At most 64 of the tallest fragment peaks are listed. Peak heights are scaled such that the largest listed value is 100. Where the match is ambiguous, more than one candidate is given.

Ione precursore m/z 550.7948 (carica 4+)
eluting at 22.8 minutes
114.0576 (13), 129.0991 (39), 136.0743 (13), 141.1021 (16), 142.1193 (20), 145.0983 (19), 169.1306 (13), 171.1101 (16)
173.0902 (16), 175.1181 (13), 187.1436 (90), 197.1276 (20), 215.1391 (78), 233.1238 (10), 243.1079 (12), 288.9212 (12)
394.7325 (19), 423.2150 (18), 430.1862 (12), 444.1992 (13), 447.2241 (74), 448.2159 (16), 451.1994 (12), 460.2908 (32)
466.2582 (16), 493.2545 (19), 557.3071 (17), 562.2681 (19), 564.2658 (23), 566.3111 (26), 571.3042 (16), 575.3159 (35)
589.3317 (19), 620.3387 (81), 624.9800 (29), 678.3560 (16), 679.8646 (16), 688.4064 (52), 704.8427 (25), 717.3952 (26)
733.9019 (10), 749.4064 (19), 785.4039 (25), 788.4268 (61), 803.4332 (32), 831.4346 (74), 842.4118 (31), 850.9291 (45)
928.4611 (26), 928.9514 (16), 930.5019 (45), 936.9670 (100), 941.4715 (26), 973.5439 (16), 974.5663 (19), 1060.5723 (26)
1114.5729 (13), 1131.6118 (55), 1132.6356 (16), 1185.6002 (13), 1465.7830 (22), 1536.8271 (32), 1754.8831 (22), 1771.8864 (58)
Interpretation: ITITANNNNIAEKDIKGNEK
Confidence in the match: secure
Molecular formula: C92H158N28O34
Backbone bonds with an ion: 12 of 19
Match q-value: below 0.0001
Order taken from the database: I1-T2, N9-I10, G17-K20
Explained peaks: 187.1436: a2 | 197.1276: b2-H2O | 215.1391: b2 | 430.1862: y4-NH3 | 447.2241: y4 | 466.2582: y8++ | 557.3071: y5-H2O | 566.3111: y10++ | 575.3159: y5 | 624.9800: y17+++ | 679.8646: y12++ | 688.4064: y6 | 785.4039: y7-H2O | 803.4332: y7 | 842.4118: y15-NH3++ | 850.9291: y15++ | 928.4611: y17-NH3++ | 936.9670: y17++ | 1060.5723: y9 | 1114.5729: y10-NH3 | 1131.6118: y10 | 1754.8831: y16-NH3 | 1771.8864: y16

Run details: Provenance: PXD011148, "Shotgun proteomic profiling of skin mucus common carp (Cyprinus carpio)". The sample under study is from Cyprinus carpio. Proteolysis was carried out with trypsin. These spectra were measured on TripleTOF 5600.